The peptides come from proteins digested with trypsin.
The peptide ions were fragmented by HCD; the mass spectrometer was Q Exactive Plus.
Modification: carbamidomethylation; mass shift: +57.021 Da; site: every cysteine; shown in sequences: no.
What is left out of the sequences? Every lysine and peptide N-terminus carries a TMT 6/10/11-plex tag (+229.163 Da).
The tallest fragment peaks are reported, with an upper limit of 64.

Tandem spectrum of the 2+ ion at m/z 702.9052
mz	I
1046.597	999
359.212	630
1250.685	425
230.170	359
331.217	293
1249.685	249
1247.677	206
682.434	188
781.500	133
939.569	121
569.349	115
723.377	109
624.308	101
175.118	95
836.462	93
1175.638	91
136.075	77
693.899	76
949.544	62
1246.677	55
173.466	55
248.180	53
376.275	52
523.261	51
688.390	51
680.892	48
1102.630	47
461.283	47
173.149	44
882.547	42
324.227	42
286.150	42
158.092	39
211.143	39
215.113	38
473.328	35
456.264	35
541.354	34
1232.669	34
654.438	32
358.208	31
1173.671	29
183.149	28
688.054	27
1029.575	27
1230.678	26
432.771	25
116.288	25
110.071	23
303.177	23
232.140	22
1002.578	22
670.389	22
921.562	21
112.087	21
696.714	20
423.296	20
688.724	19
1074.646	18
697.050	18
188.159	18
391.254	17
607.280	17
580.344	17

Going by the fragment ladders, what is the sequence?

Neutral precursor mass: 1403.796 Da, from m/z 702.9052 at charge 2+.

y ladder (C-terminus first), start = water + proton (19.018):
y1 175.118: +156.100 = R
y2 232.140: +57.022 = G
y3 303.177: +71.037 = A
y5 523.261: +220.084 = a gap that could be G + Y
y6 624.308: +101.047 = T
y7 723.377: +99.069 = V
y8 836.462: +113.085 = L/I
y9 949.544: +113.082 = L/I
y10 1046.597: +97.053 = P
Step from the final y ion to the whole peptide (MH+): 358.21 = E with the terminal +229.16

The b series is read from the N-terminus and starts from a proton (1.007):
b1 359.212: +358.205 = E with the terminal +229.16
b2 456.264: +97.052 = P
b3 569.349: +113.085 = L/I
b4 682.434: +113.085 = L/I
b5 781.500: +99.066 = V
b6 882.547: +101.047 = T
b7 939.569: +57.022 = G
b8 1102.630: +163.061 = Y
b9 1173.671: +71.041 = A
Taking water and the last b ion from MH+ leaves 213.12 = a gap that could be G + R, or N + V

The peptide assignment is EPLLVTGYAGR, for which the calculated mass is 1403.798 Da. The mass differences alone cannot distinguish L from I.

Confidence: 99%
Explained peaks: {"immonium R-NH3": 112.087, "immonium Y": 136.075, "y1-NH3": 158.092, "y1": 175.118, "PL-CO internal": 183.149, "PL internal": 211.143, "y2-NH3": 215.113, "whole tag": 230.170, "y2": 232.140, "y3-NH3": 286.150, "y3": 303.177, "PLL internal": 324.227, "a1": 331.217, "b1": 359.212, "PLLV internal": 423.296, "b2": 456.264, "y5": 523.261, "a3": 541.354, "b3": 569.349, "y6-NH3": 607.280, "y6": 624.308, "a4": 654.438, "b4": 682.434, "p-H2O++": 693.899, "y7": 723.377, "b5": 781.500, "y8": 836.462, "b6": 882.547, "b7-H2O": 921.562, "b7": 939.569, "y9": 949.544, "y10-NH3": 1029.575, "y10": 1046.597, "b8": 1102.630, "b9": 1173.671}